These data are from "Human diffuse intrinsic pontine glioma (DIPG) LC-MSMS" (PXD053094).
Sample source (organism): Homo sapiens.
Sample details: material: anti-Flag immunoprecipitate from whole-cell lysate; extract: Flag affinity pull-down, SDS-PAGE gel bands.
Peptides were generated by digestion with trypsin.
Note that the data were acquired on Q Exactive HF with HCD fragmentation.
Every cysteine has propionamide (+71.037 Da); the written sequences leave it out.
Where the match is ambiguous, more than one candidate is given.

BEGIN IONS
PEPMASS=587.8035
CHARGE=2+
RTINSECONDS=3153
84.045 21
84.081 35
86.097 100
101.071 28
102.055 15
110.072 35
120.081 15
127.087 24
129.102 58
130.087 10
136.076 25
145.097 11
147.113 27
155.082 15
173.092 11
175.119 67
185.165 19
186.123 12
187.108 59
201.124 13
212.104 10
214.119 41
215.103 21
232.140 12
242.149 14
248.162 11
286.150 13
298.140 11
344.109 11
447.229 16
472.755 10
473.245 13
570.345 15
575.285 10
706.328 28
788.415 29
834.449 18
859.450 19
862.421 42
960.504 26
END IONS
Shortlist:
1. DVTAAQAELEK - strong
Modifications: none
Formula: C49H83N13O20
Theoretical neutral mass: 1173.5877 Da
Share of listed intensity explained: 47%
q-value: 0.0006
Taxon: Homo sapiens
Peak assignments: [(84.045, "imm(E-H2O)"), (84.081, "imm(K-NH3)"), (86.097, "imm(L/I)"), (101.071, "imm(Q)"), (102.055, "imm(E)"), (129.102, "y1-H2O"), (130.087, "y1-NH3"), (147.113, "y1"), (187.108, "a2"), (215.103, "b2"), (298.140, "b3-H2O"), (788.415, "y7"), (859.450, "y8"), (960.504, "y9")]